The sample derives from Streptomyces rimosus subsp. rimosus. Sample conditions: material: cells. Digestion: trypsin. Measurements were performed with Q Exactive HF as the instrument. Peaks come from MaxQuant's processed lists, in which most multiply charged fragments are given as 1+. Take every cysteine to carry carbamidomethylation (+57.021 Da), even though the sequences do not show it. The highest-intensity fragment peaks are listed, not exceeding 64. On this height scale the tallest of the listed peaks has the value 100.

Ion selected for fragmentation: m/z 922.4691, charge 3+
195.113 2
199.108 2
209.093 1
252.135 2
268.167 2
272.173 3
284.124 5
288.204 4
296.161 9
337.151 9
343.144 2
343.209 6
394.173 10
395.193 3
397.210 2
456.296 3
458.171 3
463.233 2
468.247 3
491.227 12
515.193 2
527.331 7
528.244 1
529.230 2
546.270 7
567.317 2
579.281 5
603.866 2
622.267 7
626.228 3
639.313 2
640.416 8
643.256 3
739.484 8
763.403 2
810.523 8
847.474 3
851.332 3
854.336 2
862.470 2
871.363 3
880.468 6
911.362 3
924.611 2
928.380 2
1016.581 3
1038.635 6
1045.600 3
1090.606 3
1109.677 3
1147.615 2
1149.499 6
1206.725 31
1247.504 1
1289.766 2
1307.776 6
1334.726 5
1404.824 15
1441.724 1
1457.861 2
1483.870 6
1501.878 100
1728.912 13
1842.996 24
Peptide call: [Gln->pyro-Glu]-QPQGPMNDANLDPPTPADLAVIAIAPR
Confidence: 99%
Other contenders: none in contention
PTMs: cyclisation to pyroglutamate on the N-terminus
Chemical formula: C121H193N33O39S
Calculated mass: 2764.3854 Da
Precursor error: +0.0 ppm
Explained intensity: 74%
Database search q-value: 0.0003
Source protein: Endonuclease YhcR (yhcR2, A0ABY3ZAI3)
Residues whose order the peaks leave open: Q1-P2, N7-D8, A9-L11, D18-L19, P26-R27
Identified fragments:
195.11  PP internal
199.11  PT internal
209.09  b2
272.17  y2
284.12  PAD internal
296.16  PPT internal
337.15  b3
343.14  PMN internal
343.21  y3
394.17  b4
397.21  PADL internal
456.30  y4
458.17  PMND internal
463.23  a5
468.25  PADLA internal
491.23  b5
527.33  y5
567.32  PADLAV internal
579.28  PPTPAD internal
603.87  y12^2
622.27  b6
640.42  y6
643.26  PMNDAN internal
739.48  y7
810.52  y8
851.33  b8
1038.64  y10
1109.68  y11
1149.50  b11
1206.73  y12
1247.50  b12-17
1289.77  y13-18
1307.78  y13
1404.82  y14
1483.87  y15-18
1501.88  y15